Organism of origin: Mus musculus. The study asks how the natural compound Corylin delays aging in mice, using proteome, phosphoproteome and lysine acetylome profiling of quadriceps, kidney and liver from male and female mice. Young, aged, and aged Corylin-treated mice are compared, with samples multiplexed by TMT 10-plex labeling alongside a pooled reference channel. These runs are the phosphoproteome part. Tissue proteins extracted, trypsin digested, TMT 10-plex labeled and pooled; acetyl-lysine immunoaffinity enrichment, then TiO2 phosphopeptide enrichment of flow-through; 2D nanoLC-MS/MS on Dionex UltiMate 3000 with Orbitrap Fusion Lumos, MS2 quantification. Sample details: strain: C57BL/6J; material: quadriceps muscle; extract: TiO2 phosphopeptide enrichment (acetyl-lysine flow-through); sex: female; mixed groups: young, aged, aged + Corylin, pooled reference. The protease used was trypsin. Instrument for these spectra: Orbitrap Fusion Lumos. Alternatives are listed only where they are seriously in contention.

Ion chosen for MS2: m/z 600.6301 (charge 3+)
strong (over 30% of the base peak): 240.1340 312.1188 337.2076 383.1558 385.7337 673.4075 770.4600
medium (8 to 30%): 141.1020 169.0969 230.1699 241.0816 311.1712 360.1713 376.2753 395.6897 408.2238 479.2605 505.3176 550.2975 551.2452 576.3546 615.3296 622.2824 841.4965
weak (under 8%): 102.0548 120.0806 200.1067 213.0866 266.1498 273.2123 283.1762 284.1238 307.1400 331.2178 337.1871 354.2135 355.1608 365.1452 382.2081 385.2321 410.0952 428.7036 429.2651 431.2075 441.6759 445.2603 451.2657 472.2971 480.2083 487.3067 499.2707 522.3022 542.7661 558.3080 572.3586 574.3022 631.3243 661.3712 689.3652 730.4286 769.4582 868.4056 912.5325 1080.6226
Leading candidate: [Acetyl]-S[Phospho]EAAPAAPAAAPPAEK[TMT6plex]
How sure: almost certain
Molecular formula: C73[13C]4H124N18[15N]O28P; Theoretical neutral mass: 1798.8705 Da; Backbone bonds with an ion: 9 of 15; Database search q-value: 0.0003; Protein match: Histone H1.2 (H1-2, P15864); Location: 2-17; Species: Mus musculus; Order not shown by the fragments: S1-A3, A4-A7, P8-A9
Peak annotations: Imm-E 102.0548 | internal-AP-CO 141.1020 | internal-AP 169.0969 | intact tag 230.1699 | internal-AAP 240.1340 | b2-H3PO4 241.0816 | internal-APP 266.1498 | internal-AAPA 311.1712 | b3-H3PO4 312.1188 | internal-PAAP 337.1871 | y4²⁺ 337.2076 | y1 376.2753 | b4-H3PO4 383.1558 | y5²⁺ 385.7337 | internal-PAAPA 408.2238 | b3 410.0952 | internal-PAAPAA 479.2605 | b5-H3PO4 480.2083 | y2-H2O 487.3067 | y2 505.3176 | b6-H3PO4 551.2452 | y3 576.3546 | b7-H3PO4 622.2824 | y4 673.4075 | y5 770.4600 | y6 841.4965 | y7 912.5325 | y9 1080.6226